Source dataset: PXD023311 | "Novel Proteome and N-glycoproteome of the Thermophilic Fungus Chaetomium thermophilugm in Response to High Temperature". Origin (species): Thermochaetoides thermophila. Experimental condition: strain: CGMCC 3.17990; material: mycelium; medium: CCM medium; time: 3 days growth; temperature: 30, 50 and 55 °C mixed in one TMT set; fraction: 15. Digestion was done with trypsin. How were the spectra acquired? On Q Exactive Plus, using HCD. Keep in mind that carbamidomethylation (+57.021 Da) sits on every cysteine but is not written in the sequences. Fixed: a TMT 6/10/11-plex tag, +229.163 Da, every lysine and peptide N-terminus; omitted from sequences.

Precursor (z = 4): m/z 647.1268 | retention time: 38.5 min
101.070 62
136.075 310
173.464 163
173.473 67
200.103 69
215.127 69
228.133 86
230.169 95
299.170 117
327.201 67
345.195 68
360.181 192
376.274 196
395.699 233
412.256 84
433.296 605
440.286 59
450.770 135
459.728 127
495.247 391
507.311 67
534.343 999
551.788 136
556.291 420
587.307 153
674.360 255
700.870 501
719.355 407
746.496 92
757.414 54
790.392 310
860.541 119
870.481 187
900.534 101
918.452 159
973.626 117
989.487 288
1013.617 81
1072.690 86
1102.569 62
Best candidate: DPNYAQAIANLLVLNVITGK
Confidence in the match: 0.90
PTMs: only the fixed ones
Molecular formula: C112[13C]8H199N27[15N]2O33
Precursor error: -8.2 ppm
Matched intensity: 63%
Bond coverage: 14 of 19
Organism: Chaetomium thermophilum
Measured neutral mass: 2584.478 Da
Order not fixed by the main ion series: P2-N3, A9-L12, V16-I17
Assignments:
376.27 → y1
433.30 → y2
534.34 → y3
746.50 → y5
860.54 → y6
973.63 → y7
1072.69 → y8
345.20 → b1
556.29 → b3
719.36 → b4
790.39 → b5
918.45 → b6
989.49 → b7
1102.57 → b8
200.10 → int AQ
228.13 → int NL
299.17 → int IAN
327.20 → int VLN
412.26 → int IANL
440.29 → int NLLV
101.07 → imm Q
136.08 → imm Y
230.17 → tag ion